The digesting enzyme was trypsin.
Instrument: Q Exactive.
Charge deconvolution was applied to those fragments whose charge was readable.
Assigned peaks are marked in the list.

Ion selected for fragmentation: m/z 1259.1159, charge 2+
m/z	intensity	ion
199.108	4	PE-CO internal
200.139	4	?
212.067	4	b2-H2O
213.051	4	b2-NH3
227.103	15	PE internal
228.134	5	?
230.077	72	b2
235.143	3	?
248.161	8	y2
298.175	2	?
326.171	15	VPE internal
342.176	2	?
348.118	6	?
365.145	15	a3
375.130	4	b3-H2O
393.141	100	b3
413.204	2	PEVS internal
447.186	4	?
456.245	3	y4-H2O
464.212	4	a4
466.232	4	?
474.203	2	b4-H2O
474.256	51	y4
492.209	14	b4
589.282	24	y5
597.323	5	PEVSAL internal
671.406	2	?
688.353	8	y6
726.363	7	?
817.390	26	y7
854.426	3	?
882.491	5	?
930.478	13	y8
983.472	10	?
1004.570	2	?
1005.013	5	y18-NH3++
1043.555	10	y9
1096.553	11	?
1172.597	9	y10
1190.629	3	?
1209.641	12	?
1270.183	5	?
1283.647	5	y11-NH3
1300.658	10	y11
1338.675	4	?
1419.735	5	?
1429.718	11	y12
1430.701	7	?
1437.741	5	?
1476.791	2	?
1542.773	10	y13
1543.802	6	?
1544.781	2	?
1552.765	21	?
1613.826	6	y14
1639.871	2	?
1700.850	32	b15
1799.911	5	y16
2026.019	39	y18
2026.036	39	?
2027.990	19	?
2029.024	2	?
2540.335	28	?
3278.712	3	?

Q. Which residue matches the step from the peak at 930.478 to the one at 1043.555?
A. The difference is 113.077, which corresponds to leucine or isoleucine (L/I), residue mass 113.084.

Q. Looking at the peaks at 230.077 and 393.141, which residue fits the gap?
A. That is a gap of 163.064, so it matches tyrosine (Y) (residue mass 163.063).

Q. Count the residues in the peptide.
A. 22 residues.

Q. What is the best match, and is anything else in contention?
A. DNYVPEVSALEQELIEVDPETK (0.99)

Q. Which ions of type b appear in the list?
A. b2, b3, b4 and b15.

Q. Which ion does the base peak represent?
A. The ion at m/z 393.141 is b3, corresponding to the first 3 residues (DNY), charge 1+.